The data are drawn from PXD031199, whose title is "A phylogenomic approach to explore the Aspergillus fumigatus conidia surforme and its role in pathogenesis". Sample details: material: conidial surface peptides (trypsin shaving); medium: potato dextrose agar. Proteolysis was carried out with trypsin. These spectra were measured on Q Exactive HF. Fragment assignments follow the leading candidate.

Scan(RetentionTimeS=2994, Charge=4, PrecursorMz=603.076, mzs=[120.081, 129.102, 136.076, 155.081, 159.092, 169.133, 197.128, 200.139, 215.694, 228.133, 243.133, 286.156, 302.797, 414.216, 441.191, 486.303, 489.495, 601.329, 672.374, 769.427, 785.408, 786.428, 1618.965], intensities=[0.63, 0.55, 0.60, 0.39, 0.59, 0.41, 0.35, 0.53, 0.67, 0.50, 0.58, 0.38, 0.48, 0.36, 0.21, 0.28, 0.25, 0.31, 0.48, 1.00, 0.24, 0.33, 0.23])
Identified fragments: 486.303 y4; 672.374 y6; 769.427 y7; 129.102 b2++; 120.081 F immonium; 136.076 Y immonium
Interpretation: KKPPFTVEAPGYEPVPGETIPR (tentative)
Neutral mass: 2408.275 Da